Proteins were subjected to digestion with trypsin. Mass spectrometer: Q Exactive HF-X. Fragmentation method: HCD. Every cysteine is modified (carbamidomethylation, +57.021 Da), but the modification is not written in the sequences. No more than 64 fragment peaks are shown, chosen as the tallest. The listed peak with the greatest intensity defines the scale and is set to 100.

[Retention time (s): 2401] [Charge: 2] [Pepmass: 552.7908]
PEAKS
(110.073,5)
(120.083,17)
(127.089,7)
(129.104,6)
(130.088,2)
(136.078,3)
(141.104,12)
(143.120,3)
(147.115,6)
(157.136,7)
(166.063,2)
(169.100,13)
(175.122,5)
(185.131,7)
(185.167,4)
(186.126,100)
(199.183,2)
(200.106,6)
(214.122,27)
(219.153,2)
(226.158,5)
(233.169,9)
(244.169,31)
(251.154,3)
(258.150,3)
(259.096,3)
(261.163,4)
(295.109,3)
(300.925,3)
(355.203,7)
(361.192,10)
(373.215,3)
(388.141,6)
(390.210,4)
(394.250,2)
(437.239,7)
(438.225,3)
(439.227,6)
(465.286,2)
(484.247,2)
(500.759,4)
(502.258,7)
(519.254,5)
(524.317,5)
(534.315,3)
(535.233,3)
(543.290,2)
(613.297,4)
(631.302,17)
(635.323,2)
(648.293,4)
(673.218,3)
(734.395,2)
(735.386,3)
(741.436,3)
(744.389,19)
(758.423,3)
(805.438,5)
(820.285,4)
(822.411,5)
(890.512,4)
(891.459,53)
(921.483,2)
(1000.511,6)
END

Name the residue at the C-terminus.
K = lysine.

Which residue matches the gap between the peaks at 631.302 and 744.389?
A residue mass of 113.084, that of leucine or isoleucine (L/I), matches the observed gap of 113.087.

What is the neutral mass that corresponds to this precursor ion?
1103.567 Da [(m/z − 1.00728) × 2].

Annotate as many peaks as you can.
186.126: a2, 891.459: y7, 244.169: y2, 214.122: b2, 744.389: y6, 120.083: Imm-F, 631.302: y5, 361.192: b3, 233.169: internal FI-28, 502.258: y4, 355.203: y3-18, 129.104: y1-18, 147.115: y1, 388.141: internal EEE, 519.254: internal FIEE, 226.158: y2-18, 390.210: internal FIE, 261.163: internal FI, 613.297: y5-18, 373.215: y3, 259.096: internal EE, 130.088: y1-17, 484.247: y4-18

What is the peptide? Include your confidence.
NVFIEEEPK
Certainty: firm, 99%
Alternatives: n/a